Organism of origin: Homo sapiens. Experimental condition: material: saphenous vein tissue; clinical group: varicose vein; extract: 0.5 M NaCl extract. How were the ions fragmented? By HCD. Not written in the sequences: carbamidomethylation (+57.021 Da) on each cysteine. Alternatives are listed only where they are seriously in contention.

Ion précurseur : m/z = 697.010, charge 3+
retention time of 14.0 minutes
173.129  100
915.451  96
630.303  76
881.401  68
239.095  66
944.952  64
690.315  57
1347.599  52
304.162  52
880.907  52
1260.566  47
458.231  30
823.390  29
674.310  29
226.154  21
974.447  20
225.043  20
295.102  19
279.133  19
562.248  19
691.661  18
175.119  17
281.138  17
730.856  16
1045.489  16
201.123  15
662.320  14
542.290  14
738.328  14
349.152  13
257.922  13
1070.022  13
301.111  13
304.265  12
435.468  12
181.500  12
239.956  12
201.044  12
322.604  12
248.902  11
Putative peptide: SLKN(deam)GQISSEEPKQEEER (prob. 0.90)
Mods: deamidation on N4; Chemical formula: C85H141N25O36; Theoretical neutral mass: 2087.9971 Da; Cleavages seen: 11 of 17; Measured neutral mass: 2088.008 Da; Residues whose order the peaks leave open: S1-L2, G5-Q6, S9-E11, P12-K13
Ion assignments: 173.129 (a2); 175.119 (y1); 201.123 (b2); 226.154 (internal PK); 304.162 (y2); 458.231 (y7++); 562.248 (y4); 630.303 (y16+++); 674.310 (y11++); 690.315 (y5); 730.856 (y12++); 823.390 (y14++); 880.907 (y15++); 881.401 (y15++ 13C); 915.451 (y7); 944.952 (y16++); 1260.566 (y10); 1347.599 (y11)